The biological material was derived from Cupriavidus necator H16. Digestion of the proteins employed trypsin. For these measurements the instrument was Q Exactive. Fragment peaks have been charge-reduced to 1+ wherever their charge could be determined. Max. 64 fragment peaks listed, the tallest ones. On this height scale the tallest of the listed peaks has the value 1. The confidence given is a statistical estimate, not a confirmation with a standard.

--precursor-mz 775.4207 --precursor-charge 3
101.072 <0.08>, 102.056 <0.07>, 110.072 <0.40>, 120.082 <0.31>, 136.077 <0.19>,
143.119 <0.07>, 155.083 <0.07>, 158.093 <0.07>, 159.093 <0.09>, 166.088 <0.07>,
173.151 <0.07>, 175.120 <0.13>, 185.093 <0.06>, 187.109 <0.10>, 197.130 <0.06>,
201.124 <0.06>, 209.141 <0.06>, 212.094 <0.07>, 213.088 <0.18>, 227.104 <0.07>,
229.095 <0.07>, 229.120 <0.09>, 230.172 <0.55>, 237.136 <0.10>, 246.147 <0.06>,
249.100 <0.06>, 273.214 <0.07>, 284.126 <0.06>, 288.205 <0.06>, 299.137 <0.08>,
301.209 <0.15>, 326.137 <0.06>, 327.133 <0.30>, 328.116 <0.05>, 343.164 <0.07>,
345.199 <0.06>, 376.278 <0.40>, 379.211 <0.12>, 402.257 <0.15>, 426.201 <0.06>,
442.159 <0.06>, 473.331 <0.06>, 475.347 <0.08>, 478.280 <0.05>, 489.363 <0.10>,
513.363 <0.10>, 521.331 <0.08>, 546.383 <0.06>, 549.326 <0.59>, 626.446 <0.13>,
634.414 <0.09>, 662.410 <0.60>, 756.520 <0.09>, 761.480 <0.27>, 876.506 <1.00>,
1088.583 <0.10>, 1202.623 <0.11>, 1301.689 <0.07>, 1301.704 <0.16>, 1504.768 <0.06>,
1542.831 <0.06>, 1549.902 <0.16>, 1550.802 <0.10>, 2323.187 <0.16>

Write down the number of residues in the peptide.
The peptide has 19 residues.

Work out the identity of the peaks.
246.147 y2 +NL
301.209 b1 +[TMT6plex]-A
402.257 b2 +T
549.326 b3 +F
662.410 b4 +I
761.480 b5 +V
876.506 b6 +D
1088.583 b8 +PD
1202.623 b9 +N
1301.689 b10 +V
1542.831 b12 +IQ
229.120 y2-NH3
343.164 y3-NH3
273.214 a1
521.331 a3
634.414 a4
185.093 internal-DP-CO
187.109 internal-VS
209.141 internal-HV-CO
213.088 internal-DP
229.095 internal-NN
237.136 internal-HV
327.133 internal-PDN
328.116 internal-DPD
379.211 internal-IQH
426.201 internal-PDNV
442.159 internal-DPDN
478.280 internal-VIQH
101.072 Imm-Q
110.072 Imm-H
120.082 Imm-F
230.172 tag ion

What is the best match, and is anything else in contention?
[TMT6plex]-ATFIVDPDNVIQHVSVNNL (very high)